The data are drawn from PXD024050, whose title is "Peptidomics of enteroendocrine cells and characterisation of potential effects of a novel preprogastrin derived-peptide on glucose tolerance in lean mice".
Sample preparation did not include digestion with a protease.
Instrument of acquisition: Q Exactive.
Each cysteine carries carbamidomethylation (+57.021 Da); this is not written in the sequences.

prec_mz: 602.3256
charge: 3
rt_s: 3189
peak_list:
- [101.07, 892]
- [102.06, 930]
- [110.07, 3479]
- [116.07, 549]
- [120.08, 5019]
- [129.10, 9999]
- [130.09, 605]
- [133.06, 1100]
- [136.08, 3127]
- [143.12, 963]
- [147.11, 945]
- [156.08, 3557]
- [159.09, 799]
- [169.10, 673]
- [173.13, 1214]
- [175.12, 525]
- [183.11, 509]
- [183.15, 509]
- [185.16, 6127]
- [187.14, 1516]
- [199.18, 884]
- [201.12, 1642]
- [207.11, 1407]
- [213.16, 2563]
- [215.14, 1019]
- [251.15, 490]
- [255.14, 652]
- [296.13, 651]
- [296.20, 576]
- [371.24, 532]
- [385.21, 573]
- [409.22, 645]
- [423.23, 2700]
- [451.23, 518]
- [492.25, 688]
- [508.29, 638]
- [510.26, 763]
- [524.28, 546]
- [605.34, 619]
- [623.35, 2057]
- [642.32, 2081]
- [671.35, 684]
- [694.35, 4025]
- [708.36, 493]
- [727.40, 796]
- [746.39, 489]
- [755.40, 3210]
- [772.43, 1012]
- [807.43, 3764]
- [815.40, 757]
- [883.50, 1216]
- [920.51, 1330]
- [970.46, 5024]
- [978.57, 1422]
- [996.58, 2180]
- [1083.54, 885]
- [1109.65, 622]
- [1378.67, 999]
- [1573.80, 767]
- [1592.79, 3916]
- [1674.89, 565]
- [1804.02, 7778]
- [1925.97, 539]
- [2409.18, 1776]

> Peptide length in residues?
17 residues.

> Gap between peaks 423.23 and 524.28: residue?
The separation is 101.05, consistent with threonine (T) at residue mass 101.05.

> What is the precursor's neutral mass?
1803.955 Da, obtained as 3 × (m/z − 1.00728).

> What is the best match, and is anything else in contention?
LVTLASHLPSDFTPAVH [99%]

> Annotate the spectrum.
185.16: a2
970.46: y9
120.08: imm F
1592.79: y15
156.08: y1
110.07: imm H
423.23: y4
213.16: b2
1378.67: y13
1083.54: y10
671.35: y6
255.14: y2
296.13: int(ASH)
409.22: int(LASH)
296.20: b3-H2O
524.28: y5